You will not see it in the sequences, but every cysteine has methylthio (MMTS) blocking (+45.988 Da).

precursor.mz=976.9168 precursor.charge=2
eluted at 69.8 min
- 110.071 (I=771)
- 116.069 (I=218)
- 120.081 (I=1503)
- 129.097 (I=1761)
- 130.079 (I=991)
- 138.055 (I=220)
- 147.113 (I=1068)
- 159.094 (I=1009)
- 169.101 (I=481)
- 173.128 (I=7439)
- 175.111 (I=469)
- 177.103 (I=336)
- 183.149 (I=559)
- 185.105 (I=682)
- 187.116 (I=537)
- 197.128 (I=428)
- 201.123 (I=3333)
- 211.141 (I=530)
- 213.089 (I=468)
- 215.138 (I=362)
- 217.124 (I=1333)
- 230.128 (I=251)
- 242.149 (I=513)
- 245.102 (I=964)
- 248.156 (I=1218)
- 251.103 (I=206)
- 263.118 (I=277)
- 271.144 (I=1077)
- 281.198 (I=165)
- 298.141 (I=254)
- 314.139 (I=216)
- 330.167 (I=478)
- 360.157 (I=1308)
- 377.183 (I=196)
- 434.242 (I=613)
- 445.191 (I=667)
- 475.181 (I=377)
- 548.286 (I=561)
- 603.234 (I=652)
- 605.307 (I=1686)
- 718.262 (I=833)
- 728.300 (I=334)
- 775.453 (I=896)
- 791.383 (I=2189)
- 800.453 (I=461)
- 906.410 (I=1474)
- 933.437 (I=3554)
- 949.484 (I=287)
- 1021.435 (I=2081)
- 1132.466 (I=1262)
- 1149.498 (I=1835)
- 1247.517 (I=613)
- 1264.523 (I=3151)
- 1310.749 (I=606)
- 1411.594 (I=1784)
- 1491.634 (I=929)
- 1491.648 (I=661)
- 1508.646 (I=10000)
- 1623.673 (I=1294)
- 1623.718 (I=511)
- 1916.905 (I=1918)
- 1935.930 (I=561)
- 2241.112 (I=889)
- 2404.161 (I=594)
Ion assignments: 147.113 is y1 +K; 434.242 is y3 +WT; 548.286 is y4 +N; 605.307 is y5 +G; 791.383 is y6 +W; 906.410 is y7 +D; 1021.435 is y8 +D; 1149.498 is y9 +Q; 1264.523 is y10 +D; 1411.594 is y11 +F; 1508.646 is y12 +P; 1623.673 is y13 +D; 201.123 is b2 +SI; 330.167 is b3 +E; 445.191 is b4 +D; 1132.466 is y9-NH3; 173.128 is a2; 213.089 is int(DP); 360.157 is int(DPF); 475.181 is int(DPFD); 120.081 is immonium F; 159.094 is immonium W
Best match: SIEDPFDQDDWGNWTK
Probability correct: 0.99
Calculated mass: 1951.8224 Da
Matched intensity: 61%
Precursor neutral mass: 1951.819 Da
Residues the ladder does not order: S1-I2, W14-T15

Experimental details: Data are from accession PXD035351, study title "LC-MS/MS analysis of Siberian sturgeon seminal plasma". Taxon: Acipenser baerii. Conditions of this sample: material: seminal plasma; treatment: LH-RH injection. The protease here was trypsin. For these measurements the instrument was Orbitrap Exploris 480.